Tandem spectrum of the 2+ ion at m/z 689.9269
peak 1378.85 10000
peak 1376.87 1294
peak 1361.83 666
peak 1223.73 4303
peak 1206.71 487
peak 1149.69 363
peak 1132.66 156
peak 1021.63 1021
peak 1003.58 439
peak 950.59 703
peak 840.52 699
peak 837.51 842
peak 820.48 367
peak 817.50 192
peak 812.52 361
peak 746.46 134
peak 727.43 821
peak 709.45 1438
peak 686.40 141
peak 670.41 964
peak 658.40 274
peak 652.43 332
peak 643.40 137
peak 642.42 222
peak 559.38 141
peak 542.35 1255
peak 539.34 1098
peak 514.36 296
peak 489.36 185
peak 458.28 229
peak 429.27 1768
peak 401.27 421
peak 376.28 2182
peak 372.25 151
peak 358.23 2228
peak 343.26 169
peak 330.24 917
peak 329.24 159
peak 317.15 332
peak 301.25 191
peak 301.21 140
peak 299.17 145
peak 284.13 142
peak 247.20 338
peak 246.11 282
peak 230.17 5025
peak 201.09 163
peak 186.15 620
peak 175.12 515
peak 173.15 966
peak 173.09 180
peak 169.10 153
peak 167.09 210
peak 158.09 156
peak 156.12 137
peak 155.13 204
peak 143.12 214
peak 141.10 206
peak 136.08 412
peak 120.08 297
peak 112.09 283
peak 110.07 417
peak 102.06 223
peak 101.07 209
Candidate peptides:
1) (+229.16)-QALQGLYK(+229.16) 99%
Calculated monoisotopic mass: 1377.8386 Da; Precursor mass error: +0.5 ppm; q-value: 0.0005; Protein match: Succinate--CoA ligase [ADP-forming] subunit beta (sucC, Q0KE75); Organism: Cupriavidus necator; Order taken from the database: none
Peak identities: prec 1378.85 | tag ion 230.17 | b1 358.23 | y1 376.28 | b2 429.27 | y4 709.45 | b3 542.35 | y2 539.34 | y7 1021.63 | b4 670.41 | a1 330.24 | y5 837.51 | b5 727.43 | y6 950.59 | b6 840.52 | b7 1003.58 | a2 401.27 | Y immonium 136.08 | y5-NH3 820.48 | a6 812.52 | y3 652.43 | a3 514.36 | a4 642.42 | Q immonium 101.07 | int. LQG 299.17

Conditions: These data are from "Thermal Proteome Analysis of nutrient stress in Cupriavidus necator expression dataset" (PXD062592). Source organism: Cupriavidus necator H16. The study examines how Cupriavidus necator H16 responds to nitrogen limitation, which induces PHA bioplastic production. Cells were grown 48 h in minimal gluconate medium with full or limited ammonium. They were compared by expression proteomics and by TMT-labelled thermal proteome profiling of intact cells across a heat gradient. Sample conditions: strain: H16; material: cells. Cleavage enzyme: trypsin. The instrument in this experiment was Q Exactive. Fragments with a clear isotope pattern were recalculated as singly charged ions.